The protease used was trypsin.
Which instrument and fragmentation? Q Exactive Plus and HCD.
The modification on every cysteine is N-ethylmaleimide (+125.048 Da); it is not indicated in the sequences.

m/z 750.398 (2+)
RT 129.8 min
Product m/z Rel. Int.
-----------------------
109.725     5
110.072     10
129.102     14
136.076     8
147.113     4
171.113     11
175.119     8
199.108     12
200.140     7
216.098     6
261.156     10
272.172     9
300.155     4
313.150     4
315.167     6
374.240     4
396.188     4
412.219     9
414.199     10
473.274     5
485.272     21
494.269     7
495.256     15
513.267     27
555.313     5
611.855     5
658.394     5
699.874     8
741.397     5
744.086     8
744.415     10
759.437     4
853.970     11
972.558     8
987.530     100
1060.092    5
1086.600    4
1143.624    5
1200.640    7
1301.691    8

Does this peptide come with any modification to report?
No, there is none to report.

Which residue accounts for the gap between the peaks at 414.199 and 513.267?
The spacing of 99.068 matches valine (V), whose residue mass is 99.068.

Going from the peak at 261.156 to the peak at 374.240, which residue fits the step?
They sit 113.084 apart, and that matches leucine or isoleucine (L/I) (residue mass 113.084).

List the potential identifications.
TPTGGVPMTGNLLGGK, firm, 99%

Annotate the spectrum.
987.530 y_10, 513.267 b_6, 485.272 a_6, 495.256 b_6-H2O, 129.102 y_1-H2O, 199.108 b_2, 171.113 a_2, 414.199 b_5, 261.156 y_3, 412.219 internal-PTGGV, 1301.691 y_14, 699.874 y_15²⁺, 1200.640 y_13, 494.269 y_10²⁺, 216.098 internal-TGG, 315.167 internal-TGGV, 658.394 y_7, 1143.624 y_12, 741.397 precursor-H2O²⁺, 759.437 y_8, 313.150 internal-PTGG, 396.188 b_5-H2O, 374.240 y_4, 147.113 y_1, 300.155 b_3, 1086.600 y_11

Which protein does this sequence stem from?
CIN85 and CD2AP related, isoform J (cindr, A0A0B4KI34), residues 570 to 585.

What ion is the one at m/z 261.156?
m/z 261.156 = y_3; the last 3 residues (GGK), charge 1+.

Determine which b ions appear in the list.
b2, b3, b5 and b6.

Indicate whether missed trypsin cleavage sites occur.
Zero.